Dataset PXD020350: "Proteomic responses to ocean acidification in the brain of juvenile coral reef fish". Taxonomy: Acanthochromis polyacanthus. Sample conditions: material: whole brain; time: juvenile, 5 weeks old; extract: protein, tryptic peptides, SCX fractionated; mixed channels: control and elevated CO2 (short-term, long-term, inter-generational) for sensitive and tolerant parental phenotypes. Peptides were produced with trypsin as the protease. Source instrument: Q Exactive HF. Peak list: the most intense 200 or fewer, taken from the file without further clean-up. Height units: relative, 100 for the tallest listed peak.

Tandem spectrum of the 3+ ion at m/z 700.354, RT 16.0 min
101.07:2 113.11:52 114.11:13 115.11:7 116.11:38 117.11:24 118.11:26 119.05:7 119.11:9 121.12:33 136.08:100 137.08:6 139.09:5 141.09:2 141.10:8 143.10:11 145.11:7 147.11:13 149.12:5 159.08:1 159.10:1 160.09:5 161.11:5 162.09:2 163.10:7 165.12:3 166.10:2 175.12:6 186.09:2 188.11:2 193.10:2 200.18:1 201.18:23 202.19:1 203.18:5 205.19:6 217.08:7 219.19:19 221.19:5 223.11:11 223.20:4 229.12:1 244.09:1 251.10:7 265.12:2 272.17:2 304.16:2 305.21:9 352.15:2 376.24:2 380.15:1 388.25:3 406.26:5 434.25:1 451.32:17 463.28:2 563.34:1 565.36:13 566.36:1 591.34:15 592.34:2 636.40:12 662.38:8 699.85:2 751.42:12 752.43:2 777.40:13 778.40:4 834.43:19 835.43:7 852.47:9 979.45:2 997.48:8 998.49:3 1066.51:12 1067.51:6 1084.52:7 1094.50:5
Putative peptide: [iTRAQ8plex]-TGQADGYSYTDANK[iTRAQ8plex] [near certain, 99%]
PTMs: an iTRAQ 8-plex tag on the N-terminus and an iTRAQ 8-plex tag on K14
Share of listed intensity explained: 75%
Backbone bonds with an ion: 13 of 13
Protein: Cytochrome c (A0A3Q1ETE0)
Location: 41-54
Species: Acanthochromis polyacanthus
Order taken from the database: none
Annotation: 101.07 [imm. Q] | 113.11 [reporter ion] | 114.11 [reporter ion] | 115.11 [reporter ion] | 116.11 [reporter ion] | 117.11 [reporter ion] | 118.11 [reporter ion] | 119.11 [reporter ion] | 121.12 [reporter ion] | 136.08 [imm. Y] | 137.08 [imm. Y isotope] | 186.09 [GQ internal] | 217.08 [TD internal] | 223.11 [YS-CO internal] | 244.09 [ADG internal] | 251.10 [YS internal] | 265.12 [YT internal] | 305.21 [tag ion] | 352.15 [SYT internal] | 380.15 [YTD internal] | 406.26 [b1] | 451.32 [y1] | 463.28 [b2] | 563.34 [a3] | 565.36 [y2] | 566.36 [y2 isotope] | 591.34 [b3] | 636.40 [y3] | 662.38 [b4] | 751.42 [y4] | 752.43 [y4 isotope] | 777.40 [b5] | 778.40 [b5 isotope] | 834.43 [b6] | 835.43 [b6 isotope] | 852.47 [y5] | 997.48 [b7] | 998.49 [b7 isotope] | 1066.51 [b8-H2O] | 1067.51 [b8-H2O isotope] | 1084.52 [b8]